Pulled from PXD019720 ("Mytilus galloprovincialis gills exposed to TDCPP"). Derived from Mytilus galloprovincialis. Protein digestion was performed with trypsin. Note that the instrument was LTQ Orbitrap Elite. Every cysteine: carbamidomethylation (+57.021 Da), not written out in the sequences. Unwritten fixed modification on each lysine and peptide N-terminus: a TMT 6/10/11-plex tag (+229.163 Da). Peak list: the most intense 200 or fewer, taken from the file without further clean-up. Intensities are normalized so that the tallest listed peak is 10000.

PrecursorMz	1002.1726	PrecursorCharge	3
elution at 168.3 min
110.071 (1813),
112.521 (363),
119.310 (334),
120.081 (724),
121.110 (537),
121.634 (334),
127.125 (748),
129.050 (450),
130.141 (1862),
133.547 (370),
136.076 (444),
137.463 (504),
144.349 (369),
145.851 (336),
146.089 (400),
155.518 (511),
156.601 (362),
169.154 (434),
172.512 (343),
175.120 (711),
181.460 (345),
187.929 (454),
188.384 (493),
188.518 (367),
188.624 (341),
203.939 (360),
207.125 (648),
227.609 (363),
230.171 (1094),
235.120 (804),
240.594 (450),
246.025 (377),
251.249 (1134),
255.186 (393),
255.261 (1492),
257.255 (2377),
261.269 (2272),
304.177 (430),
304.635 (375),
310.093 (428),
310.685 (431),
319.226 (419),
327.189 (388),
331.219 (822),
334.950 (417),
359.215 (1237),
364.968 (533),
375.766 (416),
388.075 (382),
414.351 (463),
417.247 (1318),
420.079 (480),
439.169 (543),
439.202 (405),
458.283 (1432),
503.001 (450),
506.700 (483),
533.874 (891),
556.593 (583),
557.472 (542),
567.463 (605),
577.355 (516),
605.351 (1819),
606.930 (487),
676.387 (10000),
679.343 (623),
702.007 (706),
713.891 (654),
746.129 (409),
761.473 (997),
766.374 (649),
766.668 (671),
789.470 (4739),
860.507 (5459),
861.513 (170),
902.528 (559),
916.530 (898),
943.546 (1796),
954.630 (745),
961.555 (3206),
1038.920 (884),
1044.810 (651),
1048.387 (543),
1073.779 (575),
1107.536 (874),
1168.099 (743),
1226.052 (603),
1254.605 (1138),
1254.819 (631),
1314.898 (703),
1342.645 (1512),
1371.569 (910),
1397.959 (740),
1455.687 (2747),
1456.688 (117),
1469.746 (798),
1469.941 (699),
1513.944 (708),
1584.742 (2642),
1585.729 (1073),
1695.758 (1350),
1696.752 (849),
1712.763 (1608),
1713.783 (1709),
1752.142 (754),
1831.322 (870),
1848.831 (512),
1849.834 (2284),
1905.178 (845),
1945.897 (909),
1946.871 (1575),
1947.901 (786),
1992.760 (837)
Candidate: EVFAIATPPHQENSFNVQSFDELR
Confidence: 99%
Modified residues: only the fixed ones; Elemental formula: C132[13C]4H203N34[15N]O42; Error: +1.0 ppm; Taxon: Mytilus galloprovincialis; Measured neutral mass: 3003.496 Da; Residues the ladder does not order: H10-Q11, N13-S14, N16-Q18, F20-D21, E22-L23
Identified fragments: y(1) 175.120 | y(3) 417.247 | y(5) 679.343 | y(6) 766.374 | y(9) 1107.536 | y(10) 1254.605 | y(12) 1455.687 | y(13) 1584.742 | y(15) 1849.834 | b(1) 359.215 | b(2) 458.283 | b(3) 605.351 | b(4) 676.387 | b(5) 789.470 | b(6) 860.507 | b(7) 961.555 | y(7)-NH3^2 439.202 | y(14)-NH3 1695.758 | b(7)-H2O 943.546 | a(1) 331.219 | a(3) 577.355 | a(5) 761.473 | internal PH-CO 207.125 | internal PH 235.120 | Imm-H 110.071 | Imm-F 120.081 | intact tag 230.171 | tag reporter 127.125 | tag reporter 130.141 | b(6) isotope 861.513 | y(12) isotope 1456.688 | y(14)-NH3 isotope 1696.752